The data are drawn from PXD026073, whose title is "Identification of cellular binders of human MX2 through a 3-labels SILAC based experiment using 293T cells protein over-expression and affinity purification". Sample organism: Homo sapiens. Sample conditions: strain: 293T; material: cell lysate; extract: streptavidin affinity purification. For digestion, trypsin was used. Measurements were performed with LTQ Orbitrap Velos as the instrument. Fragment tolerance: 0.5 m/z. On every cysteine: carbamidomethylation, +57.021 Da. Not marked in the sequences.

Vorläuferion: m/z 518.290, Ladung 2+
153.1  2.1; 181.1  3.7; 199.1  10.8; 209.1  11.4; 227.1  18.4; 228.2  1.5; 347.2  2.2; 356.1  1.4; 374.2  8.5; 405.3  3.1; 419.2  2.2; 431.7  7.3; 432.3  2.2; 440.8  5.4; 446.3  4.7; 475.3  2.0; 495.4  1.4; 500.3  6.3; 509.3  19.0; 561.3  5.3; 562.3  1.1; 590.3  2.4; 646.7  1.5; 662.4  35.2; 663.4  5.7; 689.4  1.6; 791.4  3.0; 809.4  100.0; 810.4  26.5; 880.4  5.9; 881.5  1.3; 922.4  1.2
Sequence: (+42.01)-LAFTDVSIK 70%
Annotated peaks:
153.1  2.1 [unknown]; 181.1  3.7 [unknown]; 199.1  10.8 [a2]; 209.1  11.4 [b2-H2O]; 227.1  18.4 [b2]; 228.2  1.5 [unknown]; 347.2  2.2 [y3]; 356.1  1.4 [unknown]; 374.2  8.5 [b3]; 405.3  3.1 [y7²⁺]; 419.2  2.2 [unknown]; 431.7  7.3 [y8-H2O²⁺]; 432.3  2.2 [unknown]; 440.8  5.4 [y8²⁺]; 446.3  4.7 [y4]; 475.3  2.0 [b4]; 495.4  1.4 [unknown]; 500.3  6.3 [unknown]; 509.3  19.0 [parent-H2O²⁺]; 561.3  5.3 [y5]; 562.3  1.1 [unknown]; 590.3  2.4 [b5]; 646.7  1.5 [unknown]; 662.4  35.2 [y6]; 663.4  5.7 [y6 isotope]; 689.4  1.6 [b6]; 791.4  3.0 [y7-H2O]; 809.4  100.0 [y7]; 810.4  26.5 [y7 isotope]; 880.4  5.9 [y8]; 881.5  1.3 [y8 isotope]; 922.4  1.2 [unknown]